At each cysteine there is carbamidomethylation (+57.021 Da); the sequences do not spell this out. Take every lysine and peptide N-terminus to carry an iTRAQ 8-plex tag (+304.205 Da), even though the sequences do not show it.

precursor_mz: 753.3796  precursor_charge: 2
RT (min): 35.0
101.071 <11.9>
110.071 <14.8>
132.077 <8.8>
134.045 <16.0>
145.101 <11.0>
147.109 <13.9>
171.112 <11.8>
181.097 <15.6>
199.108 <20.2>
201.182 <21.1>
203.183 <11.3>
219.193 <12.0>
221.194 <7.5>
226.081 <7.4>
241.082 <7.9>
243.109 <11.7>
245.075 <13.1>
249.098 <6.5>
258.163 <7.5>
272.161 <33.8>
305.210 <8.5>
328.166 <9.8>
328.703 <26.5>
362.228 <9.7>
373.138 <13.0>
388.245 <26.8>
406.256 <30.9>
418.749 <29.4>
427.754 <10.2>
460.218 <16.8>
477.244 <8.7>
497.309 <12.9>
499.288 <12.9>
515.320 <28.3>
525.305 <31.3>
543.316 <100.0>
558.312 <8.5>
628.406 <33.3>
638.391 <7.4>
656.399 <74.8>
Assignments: 134.045 (y(1)), 406.256 (b(1)), 543.316 (b(2)), 656.399 (b(3)), 427.754 (b(5)²⁺), 558.312 (b(7)²⁺), 245.075 (y(2)-H2O), 373.138 (y(3)-H2O), 525.305 (b(2)-H2O), 638.391 (b(3)-H2O), 418.749 (b(5)-H2O²⁺), 515.320 (a(2)), 628.406 (a(3)), 171.112 (internal PT-CO), 181.097 (internal PT-H2O), 199.108 (internal PT), 243.109 (internal NQ), 460.218 (internal PTFN), 101.071 (imm(Q)), 110.071 (imm(H)), 305.210 (cleaved tag)
Likeliest peptide: THLPTFNQED
Confidence: 0.99
Formula: C59[13C]7H100N17[15N]O22 | Theoretical neutral mass: 1504.7465 Da | Matched intensity: 66% | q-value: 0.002

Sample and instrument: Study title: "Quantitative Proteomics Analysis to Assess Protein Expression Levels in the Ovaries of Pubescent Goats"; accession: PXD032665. organism=Capra hircus. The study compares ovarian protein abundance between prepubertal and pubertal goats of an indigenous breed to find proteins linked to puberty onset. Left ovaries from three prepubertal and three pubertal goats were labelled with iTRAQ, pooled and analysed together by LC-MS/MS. Sample details: strain: Anhui white goat; material: ovary; itraq mix: prepubertal and pubertal ovaries. The protease here was trypsin. Instrument | Q Exactive HF.